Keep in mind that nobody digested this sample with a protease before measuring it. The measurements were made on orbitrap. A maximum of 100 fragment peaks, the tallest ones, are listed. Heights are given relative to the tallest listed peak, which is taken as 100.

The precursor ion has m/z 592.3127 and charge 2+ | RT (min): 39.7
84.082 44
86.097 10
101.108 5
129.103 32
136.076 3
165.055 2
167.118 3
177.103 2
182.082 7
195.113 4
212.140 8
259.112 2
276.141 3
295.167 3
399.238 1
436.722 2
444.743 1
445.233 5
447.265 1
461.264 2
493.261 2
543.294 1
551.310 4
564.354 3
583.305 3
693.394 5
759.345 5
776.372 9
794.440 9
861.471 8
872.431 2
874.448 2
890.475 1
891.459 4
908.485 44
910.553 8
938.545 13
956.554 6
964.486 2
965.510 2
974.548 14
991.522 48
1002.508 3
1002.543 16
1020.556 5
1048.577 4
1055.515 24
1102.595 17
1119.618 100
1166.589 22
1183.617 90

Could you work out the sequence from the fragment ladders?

Precursor at m/z 592.3127 and 2+, hence neutral mass 1182.611 Da.

y ladder (C-terminus first), start = water + proton (19.018):
y1 182.082: +163.064 = Y
y2 295.167: +113.085 = L/I
y4 564.354: +269.187 = perhaps L/I + R (order unknown)
y5 693.394: +129.040 = E
y6 794.440: +101.046 = T
y7 908.485: +114.045 = N
y8 1055.515: +147.030 = M(+15.99)
Intact peptide (MH+) less the final y ion: 128.10 = K

From the N-terminus, the b series, with one proton (1.007) as its origin:
b2 276.141: +275.134 = perhaps F + Q, or K + M(+15.99) (order unknown)
b ion 776.372: +500.231 = an unread stretch
b ion 1002.543: +226.171 = perhaps L/I + L/I
From: last b ion; to: whole peptide (MH+ - H2O); difference: 163.06 = Y

b 776.372 plus y 564.354 differs from the neutral mass plus two protons by 156.10 = R
b 776.372 plus y 295.167 differs from the neutral mass plus two protons by 113.09 = L/I

The spectrum matches KM[Oxidation]NTERILY, whose calculated mass is 1182.607 Da. These steps cannot tell L from I.

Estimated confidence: secure
Matched peaks:
  182.08 y1
  295.17 y2
  564.35 y4
  693.39 y5
  794.44 y6
  908.49 y7
  1055.52 y8
  276.14 b2
  776.37 b6
  445.23 b7^2+
  1002.54 b8
  890.48 y7-H2O
  891.46 y7-NH3
  991.52 y8-CH4SO
  212.14 b2-CH4SO
  259.11 b2-NH3
  759.35 b6-NH3
  872.43 b7-NH3
  436.72 b7-NH3^2+
  938.55 b8-CH4SO
  493.26 b8-NH3^2+
  101.11 a1
  974.55 a8
  583.31 p-H2O^2+
  1183.62 p
  399.24 internal-ERI
  84.08 immonium K-NH3
  86.10 immonium L/I
  136.08 immonium Y